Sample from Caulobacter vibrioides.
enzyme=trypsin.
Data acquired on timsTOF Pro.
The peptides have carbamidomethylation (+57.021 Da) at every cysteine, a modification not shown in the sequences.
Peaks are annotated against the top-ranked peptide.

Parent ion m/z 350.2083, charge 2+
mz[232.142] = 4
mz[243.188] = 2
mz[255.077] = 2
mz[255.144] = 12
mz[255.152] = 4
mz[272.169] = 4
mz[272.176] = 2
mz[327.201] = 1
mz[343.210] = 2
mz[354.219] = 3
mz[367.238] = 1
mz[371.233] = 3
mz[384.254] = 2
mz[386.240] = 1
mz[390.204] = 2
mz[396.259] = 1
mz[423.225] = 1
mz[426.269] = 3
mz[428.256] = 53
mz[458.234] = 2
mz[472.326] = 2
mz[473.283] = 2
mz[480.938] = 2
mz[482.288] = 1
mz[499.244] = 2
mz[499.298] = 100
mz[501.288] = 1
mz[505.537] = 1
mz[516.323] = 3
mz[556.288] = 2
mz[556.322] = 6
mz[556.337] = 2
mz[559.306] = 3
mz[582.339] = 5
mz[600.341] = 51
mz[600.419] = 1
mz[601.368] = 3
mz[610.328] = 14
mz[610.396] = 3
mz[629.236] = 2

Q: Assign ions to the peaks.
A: 272.169 [y(2) +PR], 371.233 [y(3) +V], 499.298 [y(5) +AG], 600.341 [y(6) +T], 428.256 [b(5)], 255.144 [y(2)-NH3], 354.219 [y(3)-NH3], 582.339 [y(6)-H2O]

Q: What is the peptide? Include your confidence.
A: {"VTAGVPR": "95%"}

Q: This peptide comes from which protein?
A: Malate dehydrogenase (mdh, Q9A2B1), residues 77 to 83.